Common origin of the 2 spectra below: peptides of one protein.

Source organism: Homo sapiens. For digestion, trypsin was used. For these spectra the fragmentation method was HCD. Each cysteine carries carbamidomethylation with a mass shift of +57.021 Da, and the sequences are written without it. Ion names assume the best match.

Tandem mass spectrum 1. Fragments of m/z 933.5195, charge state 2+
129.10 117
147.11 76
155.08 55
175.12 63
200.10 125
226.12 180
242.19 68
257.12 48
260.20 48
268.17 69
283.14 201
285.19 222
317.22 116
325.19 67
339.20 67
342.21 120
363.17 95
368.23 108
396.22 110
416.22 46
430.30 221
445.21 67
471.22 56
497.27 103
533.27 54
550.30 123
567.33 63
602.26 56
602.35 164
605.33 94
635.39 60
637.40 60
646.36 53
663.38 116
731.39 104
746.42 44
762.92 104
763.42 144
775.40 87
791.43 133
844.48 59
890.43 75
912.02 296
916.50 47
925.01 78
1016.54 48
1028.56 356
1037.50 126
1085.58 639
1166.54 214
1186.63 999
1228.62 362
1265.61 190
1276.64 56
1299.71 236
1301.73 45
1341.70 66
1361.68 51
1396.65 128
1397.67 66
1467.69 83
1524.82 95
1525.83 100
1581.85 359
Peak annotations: 147.11: y1; 260.20: y2; 317.22: y3; 430.30: y4; 602.35: y6; 731.39: y7; 844.48: y8; 1028.56: y10; 1085.58: y11; 1186.63: y12; 1299.71: y13; 1524.82: y15; 762.92: y15 2+; 1581.85: y16; 791.43: y16 2+; 285.19: b2; 342.21: b3; 242.19: y2-H2O; 268.17: b2-NH3; 325.19: b3-NH3; 550.30: b5-NH3; 663.38: b6-NH3; 129.10: a1; 925.01: prec-NH3 2+; 155.08: int(GP); 226.12: int(PQ); 283.14: int(GPQ); 339.20: int(PQI); 396.22: int(GPQI); 497.27: int(PQITG); 763.42: y15 2+ iso1; 1525.83: y15 iso1
Potential peptides:
1) (carb)-LKGPQITGPSLEGDLGLK (confidence 98%)

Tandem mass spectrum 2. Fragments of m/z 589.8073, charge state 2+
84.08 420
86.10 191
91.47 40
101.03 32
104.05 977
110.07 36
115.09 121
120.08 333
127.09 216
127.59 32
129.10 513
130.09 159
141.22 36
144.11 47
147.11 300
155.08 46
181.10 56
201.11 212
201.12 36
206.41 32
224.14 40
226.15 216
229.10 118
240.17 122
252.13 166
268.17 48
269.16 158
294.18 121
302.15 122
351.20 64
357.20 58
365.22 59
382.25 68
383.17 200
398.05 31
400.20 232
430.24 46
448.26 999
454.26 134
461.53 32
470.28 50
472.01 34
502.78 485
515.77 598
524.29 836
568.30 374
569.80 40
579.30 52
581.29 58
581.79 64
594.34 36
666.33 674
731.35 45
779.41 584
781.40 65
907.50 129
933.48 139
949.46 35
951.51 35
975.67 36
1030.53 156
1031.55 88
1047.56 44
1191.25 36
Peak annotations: 147.11: y1; 294.18: y2; 351.20: y3; 448.26: y4; 579.30: y5; 666.33: y6; 779.41: y7; 907.50: y8; 454.26: y8 2+; 502.78: y9 2+; 400.20: b3; 731.35: b6; 129.10: y1-H2O; 130.09: y1-NH3; 430.24: y4-H2O; 383.17: b3-NH3; 581.29: prec-NH3 2+; 127.09: int(PG-CO); 155.08: int(PG); 201.11: int(MP-CO); 201.12: int(IS); 226.15: int(PK); 229.10: int(MP); 302.15: int(PGF); 84.08: immonium K-NH3; 86.10: immonium L/I; 104.05: immonium M; 120.08: immonium F; 581.79: prec-NH3 2+ iso1
Potential peptides:
1) (carb)-MPKISMPGFK (confidence 98%)

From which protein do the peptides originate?
Neuroblast differentiation-associated protein AHNAK (AHNAK, Q09666).